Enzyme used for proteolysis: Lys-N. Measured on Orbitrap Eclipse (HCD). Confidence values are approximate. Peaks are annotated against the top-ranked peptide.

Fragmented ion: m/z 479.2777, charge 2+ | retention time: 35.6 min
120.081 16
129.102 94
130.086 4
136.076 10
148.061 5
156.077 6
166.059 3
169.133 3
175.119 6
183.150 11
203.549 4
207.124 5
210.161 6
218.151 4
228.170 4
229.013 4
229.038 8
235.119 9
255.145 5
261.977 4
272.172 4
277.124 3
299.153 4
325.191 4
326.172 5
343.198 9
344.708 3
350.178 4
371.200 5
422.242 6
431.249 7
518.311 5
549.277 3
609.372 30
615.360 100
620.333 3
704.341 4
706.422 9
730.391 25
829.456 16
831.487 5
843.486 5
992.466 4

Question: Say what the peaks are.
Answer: 615.360 = y5 | 730.391 = y6 | 829.456 = y7 | 120.081 = imm F | 343.198 = b3 | 422.242 = b4-18 | 210.161 = b2-18 | 175.119 = y1 | 326.172 = b3-17 | 518.311 = y4 | 255.145 = y2-17 | 325.191 = b3-18 | 272.172 = y2 | 228.170 = b2

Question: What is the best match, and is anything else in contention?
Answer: KVDPVFPR
Confidence in the match: 0.99

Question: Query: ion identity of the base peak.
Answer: The ion y5 accounts for m/z 615.360: the last 5 residues (PVFPR), charge 1+.

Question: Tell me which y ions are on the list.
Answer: y1, y2, y4, y5, y6 and y7.